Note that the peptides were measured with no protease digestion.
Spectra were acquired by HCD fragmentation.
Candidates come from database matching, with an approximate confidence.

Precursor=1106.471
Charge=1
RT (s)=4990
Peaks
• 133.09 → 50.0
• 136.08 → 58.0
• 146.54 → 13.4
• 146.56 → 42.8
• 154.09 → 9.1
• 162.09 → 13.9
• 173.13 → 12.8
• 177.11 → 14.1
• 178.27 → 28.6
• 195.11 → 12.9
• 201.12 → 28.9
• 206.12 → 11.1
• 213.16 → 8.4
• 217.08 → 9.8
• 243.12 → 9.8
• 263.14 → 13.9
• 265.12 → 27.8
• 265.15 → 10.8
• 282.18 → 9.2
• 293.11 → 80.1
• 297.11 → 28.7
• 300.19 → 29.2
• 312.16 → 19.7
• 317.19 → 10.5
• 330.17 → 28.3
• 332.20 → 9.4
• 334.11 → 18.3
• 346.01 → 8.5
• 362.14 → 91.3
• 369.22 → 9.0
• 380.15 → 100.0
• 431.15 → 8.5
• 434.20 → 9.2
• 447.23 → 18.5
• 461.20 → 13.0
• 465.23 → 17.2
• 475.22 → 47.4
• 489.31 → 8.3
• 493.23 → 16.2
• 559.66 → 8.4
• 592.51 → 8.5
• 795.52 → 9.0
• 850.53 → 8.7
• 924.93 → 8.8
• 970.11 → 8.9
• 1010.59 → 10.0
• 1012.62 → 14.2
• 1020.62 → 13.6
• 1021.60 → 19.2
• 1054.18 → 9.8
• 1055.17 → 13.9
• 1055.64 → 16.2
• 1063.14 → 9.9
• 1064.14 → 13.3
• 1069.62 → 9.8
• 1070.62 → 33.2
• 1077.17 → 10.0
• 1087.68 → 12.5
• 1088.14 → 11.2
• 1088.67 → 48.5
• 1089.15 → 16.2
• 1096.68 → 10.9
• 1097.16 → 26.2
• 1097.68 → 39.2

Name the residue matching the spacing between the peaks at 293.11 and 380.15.
A residue mass of 87.03, that of serine (S), matches the observed gap of 87.04.

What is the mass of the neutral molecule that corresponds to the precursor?
Evaluating 1 × (m/z − 1.00728) gives 1105.464 Da.

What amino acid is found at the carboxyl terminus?
Y, that is, tyrosine.

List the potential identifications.
YESLVSMDY
ID confidence: 98%

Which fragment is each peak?
297.11 y(2); 293.11 b(2); 380.15 b(3); 493.23 b(4); 475.22 b(4)-H2O; 265.12 a(2); 465.23 a(4); 282.18 SLV-H2O internal; 300.19 SLV internal; 312.16 ESL-H2O internal; 330.17 ESL internal; 334.11 SMD internal; 136.08 imm(Y)

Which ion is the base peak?
Ion: b(3). m/z: 380.15. Corresponds to the first 3 residues (YES), charge 1+.